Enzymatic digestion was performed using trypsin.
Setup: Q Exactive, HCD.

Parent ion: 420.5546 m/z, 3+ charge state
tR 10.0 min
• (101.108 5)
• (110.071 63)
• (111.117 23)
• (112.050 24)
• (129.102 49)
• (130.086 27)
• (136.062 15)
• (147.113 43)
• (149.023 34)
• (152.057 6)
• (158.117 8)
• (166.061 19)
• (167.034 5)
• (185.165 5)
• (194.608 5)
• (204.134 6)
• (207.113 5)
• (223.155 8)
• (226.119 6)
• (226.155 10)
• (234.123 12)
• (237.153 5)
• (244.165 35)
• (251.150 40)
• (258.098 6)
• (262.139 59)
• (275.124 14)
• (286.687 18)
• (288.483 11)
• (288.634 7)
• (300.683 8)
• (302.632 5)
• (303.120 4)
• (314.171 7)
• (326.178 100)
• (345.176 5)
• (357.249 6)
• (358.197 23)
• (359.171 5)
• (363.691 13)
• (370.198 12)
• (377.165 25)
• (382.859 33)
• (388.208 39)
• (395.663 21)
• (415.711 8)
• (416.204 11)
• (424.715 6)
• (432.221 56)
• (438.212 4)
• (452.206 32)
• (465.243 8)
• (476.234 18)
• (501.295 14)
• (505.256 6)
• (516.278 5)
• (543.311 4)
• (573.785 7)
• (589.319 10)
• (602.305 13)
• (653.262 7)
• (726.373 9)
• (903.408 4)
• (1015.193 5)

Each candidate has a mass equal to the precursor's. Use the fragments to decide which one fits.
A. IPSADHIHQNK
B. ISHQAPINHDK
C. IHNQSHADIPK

Answer: C
b and y ions matched to peaks: 2 for A, 3 for B and 10 for C.

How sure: almost certain, 99%
What each peak is:
m/z 147.11: y1
m/z 244.17: y2
m/z 357.25: y3
m/z 543.31: y5
m/z 505.26: y9++
m/z 573.79: y10++
m/z 382.86: y10+++
m/z 251.15: b2
m/z 359.17: b6++
m/z 903.41: b8
m/z 452.21: b8++
m/z 129.10: y1-H2O
m/z 130.09: y1-NH3
m/z 226.16: y2-H2O
m/z 223.16: a2
m/z 101.11: imm(K)
m/z 110.07: imm(H)